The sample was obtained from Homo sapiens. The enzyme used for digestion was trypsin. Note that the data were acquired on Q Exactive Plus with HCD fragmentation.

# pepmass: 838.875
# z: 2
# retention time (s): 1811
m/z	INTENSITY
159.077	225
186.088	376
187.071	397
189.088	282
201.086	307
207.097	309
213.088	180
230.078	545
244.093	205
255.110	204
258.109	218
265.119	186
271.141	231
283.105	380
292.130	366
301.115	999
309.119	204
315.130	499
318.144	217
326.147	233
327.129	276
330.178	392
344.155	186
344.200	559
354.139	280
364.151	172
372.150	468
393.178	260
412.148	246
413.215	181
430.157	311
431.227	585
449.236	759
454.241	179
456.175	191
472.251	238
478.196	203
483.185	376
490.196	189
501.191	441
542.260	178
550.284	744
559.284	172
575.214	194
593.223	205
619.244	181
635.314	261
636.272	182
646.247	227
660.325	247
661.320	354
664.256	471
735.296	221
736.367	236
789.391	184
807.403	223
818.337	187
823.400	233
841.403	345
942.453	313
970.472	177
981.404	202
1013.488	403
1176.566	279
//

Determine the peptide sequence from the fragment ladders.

Taking the precursor at m/z 838.875 with its charge of 2+, we get a neutral mass of 1675.735 Da.

Stepping through the y ions from the C-terminus, beginning from water plus a proton (19.018):
y2 207.097: +188.079 = tentatively G + M, or S + T, order unknown
y? 449.236: +242.139 = tentatively E + L/I, or K + N, order unknown
y? 550.284: +101.048 = T
y? 841.403: +291.119 = tentatively Q + Y, order unknown
y? 942.453: +101.050 = T
y? 1013.488: +71.035 = A
y? 1176.566: +163.078 = Y
MH+ exceeds the last y ion by 500.18, corresponding to an unassigned stretch

Start at 1.007 (a proton) and follow the b series from the N-terminus:
b? 187.071: +186.064 = tentatively W, or A + D, or E + G, order unknown
b? 244.093: +57.022 = G
b? 301.115: +57.022 = G
b? 372.150: +71.035 = A
b? 501.191: +129.041 = E
b? 664.256: +163.065 = Y
b? 735.296: +71.040 = A

Partial sequence: (186.064 Da)GGAEYAT(291.119 Da)T(242.139 Da)(188.079 Da).

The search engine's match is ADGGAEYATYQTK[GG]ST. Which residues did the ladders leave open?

186.064 = AD (calculated 186.064)
291.119 = YQ (calculated 291.122)
242.139 = K[GG] (calculated 242.138)
188.079 = ST (calculated 188.080)
Total: 1675.733 Da calculated, 1675.735 Da from the precursor.

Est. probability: 99%
Fragment matches:
m/z 159.077: a2
m/z 186.088: internal GGA
m/z 187.071: b2
m/z 189.088: y2-H2O
m/z 201.086: internal AE
m/z 207.097: y2
m/z 230.078: internal DGG
m/z 244.093: b3
m/z 258.109: internal GAE
m/z 265.119: internal TY
m/z 283.105: b4-H2O
m/z 292.130: internal YQ
m/z 301.115: b4
m/z 315.130: internal GGAE
m/z 330.178: internal K[GG]S
m/z 344.155: a5
m/z 354.139: b5-H2O
m/z 364.151: internal AEY
m/z 372.150: b5
m/z 393.178: internal TYQ
m/z 431.227: y3-H2O
m/z 449.236: y3
m/z 454.241: internal QTK[GG]-H2O
m/z 472.251: internal QTK[GG]
m/z 483.185: b6-H2O
m/z 501.191: b6
m/z 550.284: y4
m/z 559.284: internal QTK[GG]S
m/z 635.314: internal YQTK[GG]
m/z 646.247: b7-H2O
m/z 660.325: y5-H2O
m/z 661.320: y5-NH3
m/z 664.256: b7
m/z 735.296: b8
m/z 818.337: b9-H2O
m/z 823.400: y6-H2O
m/z 841.403: y6
m/z 942.453: y7
m/z 981.404: b10-H2O
m/z 1013.488: y8
m/z 1176.566: y9